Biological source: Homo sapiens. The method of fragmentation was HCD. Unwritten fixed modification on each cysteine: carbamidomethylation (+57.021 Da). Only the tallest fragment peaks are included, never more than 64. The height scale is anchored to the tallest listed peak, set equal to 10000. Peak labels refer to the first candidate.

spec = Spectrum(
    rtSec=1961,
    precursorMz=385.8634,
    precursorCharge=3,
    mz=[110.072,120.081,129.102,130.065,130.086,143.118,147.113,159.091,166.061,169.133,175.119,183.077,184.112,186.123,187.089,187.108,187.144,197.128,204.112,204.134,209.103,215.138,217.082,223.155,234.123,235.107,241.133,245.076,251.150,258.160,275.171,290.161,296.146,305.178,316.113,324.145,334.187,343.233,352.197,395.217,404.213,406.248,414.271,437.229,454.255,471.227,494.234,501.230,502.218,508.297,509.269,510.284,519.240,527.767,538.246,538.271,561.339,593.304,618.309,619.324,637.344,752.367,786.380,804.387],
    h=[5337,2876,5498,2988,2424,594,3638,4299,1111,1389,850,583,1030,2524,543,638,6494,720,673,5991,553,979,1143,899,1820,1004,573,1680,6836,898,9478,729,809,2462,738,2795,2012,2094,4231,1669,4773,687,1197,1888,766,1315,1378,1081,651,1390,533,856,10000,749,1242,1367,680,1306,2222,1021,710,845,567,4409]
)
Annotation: 147.113 (y(1) +K); 204.134 (y(2) +G); 275.171 (y(3) +A); 404.213 (y(4) +E); 519.240 (y(5) +D); 618.309 (y(6) +V); 804.387 (y(7) +W); 471.227 (y(8)++ +H); 527.767 (y(9)++ +L); 215.138 (b(2) +TL); 352.197 (b(3) +H); 538.271 (b(4) +W); 637.344 (b(5) +V); 752.367 (b(6) +D); 129.102 (y(1)-H2O); 130.086 (y(1)-NH3); 186.123 (y(2)-H2O); 187.108 (y(2)-NH3); 501.230 (y(5)-H2O); 502.218 (y(5)-NH3); 786.380 (y(7)-H2O); 197.128 (b(2)-H2O); 334.187 (b(3)-H2O); 187.144 (a(2)); 510.284 (a(4)); 217.082 (DE-CO internal); 223.155 (LH-CO internal); 245.076 (DE internal); 251.150 (LH internal); 316.113 (DEA internal); 324.145 (HW internal); 437.229 (LHW internal); 110.072 (immonium H); 159.091 (immonium W)
Peptide: TLHWVDEAGK, 99%
Molecular formula: C52H78N14O16; Calculated monoisotopic mass: 1154.5720 Da; Precursor error: -3.2 ppm; Matched intensity: 74%; Backbone bonds with an ion: 9 of 9; Residues whose order the peaks leave open: none